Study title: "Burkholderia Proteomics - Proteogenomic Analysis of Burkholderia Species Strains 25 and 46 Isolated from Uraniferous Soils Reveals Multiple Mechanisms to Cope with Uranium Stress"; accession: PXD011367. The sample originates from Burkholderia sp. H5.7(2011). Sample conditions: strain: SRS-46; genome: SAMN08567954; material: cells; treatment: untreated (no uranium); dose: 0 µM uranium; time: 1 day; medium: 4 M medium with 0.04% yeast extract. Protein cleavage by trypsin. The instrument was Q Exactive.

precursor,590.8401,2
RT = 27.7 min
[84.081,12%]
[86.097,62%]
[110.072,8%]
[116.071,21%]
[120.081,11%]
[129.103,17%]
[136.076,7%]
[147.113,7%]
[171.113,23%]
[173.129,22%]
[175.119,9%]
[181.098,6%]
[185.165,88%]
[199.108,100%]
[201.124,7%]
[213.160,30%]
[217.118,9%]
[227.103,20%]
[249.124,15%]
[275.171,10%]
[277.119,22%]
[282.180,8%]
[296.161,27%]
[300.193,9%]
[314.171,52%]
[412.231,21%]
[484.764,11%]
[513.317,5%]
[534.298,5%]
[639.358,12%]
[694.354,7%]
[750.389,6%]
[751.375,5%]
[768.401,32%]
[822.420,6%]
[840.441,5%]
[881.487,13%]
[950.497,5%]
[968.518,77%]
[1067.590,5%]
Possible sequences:
* LVSIENIHGAK: 0.99
Modified residues: none
Theoretical neutral mass: 1179.6612 Da
Precursor error: +3.8 ppm
Bond coverage: 8 of 10
Residues the ladder does not order: N6-I7, G9-A10
What each peak is: 84.081 [imm K-NH3], 86.097 [imm L/I], 110.072 [imm H], 129.103 [y1-H2O], 147.113 [y1], 185.165 [a2], 201.124 [y2-NH3], 213.160 [b2], 275.171 [y3], 282.180 [b3-H2O], 300.193 [b3], 412.231 [y4], 484.764 [y9(2+)], 534.298 [y10(2+)], 639.358 [y6], 750.389 [y7-H2O], 751.375 [y7-NH3], 768.401 [y7], 881.487 [y8], 968.518 [y9], 1067.590 [y10]